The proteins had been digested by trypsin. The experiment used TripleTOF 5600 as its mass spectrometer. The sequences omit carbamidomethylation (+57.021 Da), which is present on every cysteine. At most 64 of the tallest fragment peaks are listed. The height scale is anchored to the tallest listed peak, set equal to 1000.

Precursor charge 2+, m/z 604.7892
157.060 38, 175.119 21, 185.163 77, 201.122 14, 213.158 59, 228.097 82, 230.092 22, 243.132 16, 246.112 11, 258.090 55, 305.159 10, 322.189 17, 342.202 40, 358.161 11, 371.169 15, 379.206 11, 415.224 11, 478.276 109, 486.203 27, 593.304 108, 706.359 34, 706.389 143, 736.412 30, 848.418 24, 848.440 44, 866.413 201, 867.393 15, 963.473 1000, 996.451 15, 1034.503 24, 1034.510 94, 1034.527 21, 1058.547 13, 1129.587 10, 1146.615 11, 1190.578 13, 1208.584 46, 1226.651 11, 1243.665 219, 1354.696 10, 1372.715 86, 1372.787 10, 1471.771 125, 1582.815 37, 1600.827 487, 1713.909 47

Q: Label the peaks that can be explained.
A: 175.119 = y1, 322.189 = y2, 478.276 = y4, 593.304 = y5, 706.389 = y6, 866.413 = y7, 963.473 = y8, 1034.510 = y9, 246.112 = b3, 305.159 = y2-17, 848.418 = y7-18, 157.060 = b2-18, 228.097 = b3-18, 258.090 = internal PC, 486.203 = internal PCLD

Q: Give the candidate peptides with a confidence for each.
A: SSAPCLDGVFR (prob. 99%)

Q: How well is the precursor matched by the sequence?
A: Theory gives m/z 604.7901; the error is then -1.4 ppm.

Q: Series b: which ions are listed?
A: b3.

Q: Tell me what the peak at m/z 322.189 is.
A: The m/z 322.189 peak is y2, meaning the last 2 residues (FR), charge 1+.

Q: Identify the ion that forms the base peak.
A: m/z 963.473 is y8: the last 8 residues (PCLDGVFR), charge 1+.